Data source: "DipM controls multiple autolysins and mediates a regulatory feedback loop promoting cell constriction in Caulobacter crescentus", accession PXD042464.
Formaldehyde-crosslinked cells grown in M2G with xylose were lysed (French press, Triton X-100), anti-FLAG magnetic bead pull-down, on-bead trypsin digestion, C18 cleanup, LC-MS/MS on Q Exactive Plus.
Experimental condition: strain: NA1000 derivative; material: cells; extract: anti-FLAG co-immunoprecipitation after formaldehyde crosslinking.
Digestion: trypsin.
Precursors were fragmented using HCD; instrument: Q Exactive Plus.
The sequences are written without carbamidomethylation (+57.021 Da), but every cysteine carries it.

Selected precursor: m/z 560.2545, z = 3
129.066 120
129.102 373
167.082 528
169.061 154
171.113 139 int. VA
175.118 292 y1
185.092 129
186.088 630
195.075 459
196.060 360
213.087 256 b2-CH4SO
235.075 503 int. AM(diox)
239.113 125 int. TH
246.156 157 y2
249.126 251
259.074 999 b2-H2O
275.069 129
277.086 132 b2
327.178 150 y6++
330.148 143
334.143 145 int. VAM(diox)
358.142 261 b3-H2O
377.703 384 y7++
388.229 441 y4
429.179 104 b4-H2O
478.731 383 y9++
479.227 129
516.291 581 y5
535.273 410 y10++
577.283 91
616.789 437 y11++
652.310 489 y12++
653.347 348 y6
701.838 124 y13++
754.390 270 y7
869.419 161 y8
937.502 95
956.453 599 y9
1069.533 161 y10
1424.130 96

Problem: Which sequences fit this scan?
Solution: EM(ox)VAM(diox)LSDTHQAAAR
How sure: 0.90

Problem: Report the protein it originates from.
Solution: Soluble lytic murein transglycosylase SdpA (sdpA, A0A0H3C7P1), residues 224 to 238.

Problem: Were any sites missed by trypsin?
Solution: Zero.